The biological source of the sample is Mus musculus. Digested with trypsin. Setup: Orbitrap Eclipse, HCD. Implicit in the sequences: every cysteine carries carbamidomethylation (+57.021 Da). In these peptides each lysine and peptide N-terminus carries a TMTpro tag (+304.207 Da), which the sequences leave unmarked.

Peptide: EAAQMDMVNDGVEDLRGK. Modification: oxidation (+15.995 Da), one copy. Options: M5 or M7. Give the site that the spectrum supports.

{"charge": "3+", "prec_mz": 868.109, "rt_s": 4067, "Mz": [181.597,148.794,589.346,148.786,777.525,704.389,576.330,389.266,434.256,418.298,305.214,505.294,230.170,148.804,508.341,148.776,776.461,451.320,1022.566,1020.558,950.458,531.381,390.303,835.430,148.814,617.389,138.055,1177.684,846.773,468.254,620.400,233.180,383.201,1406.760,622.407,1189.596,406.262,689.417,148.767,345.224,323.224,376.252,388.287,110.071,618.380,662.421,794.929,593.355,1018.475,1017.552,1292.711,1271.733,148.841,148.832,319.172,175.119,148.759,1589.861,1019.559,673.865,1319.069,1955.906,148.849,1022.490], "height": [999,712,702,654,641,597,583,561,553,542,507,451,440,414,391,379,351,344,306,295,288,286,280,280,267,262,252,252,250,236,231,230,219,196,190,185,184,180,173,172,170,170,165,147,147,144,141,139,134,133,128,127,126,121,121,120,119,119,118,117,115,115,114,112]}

Localization to M7 is in line with b5+ at 835.430 and b6+ at 950.458; localization to M5 is not. The peptide is EAAQMDM[Oxidation]VNDGVEDLRGK; the site is M7.

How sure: high
Peak annotations:
mz,ion
451.32,y1+
508.34,y2+
777.53,y4+
389.27,y4++
1177.68,y8+
589.35,y8++
1292.71,y9+
1406.76,y10+
434.26,b1+
505.29,b2+
576.33,b3+
704.39,b4+
835.43,b5+
950.46,b6+
406.26,a1+
846.77,p-CH4SO+++
305.21,cleaved tag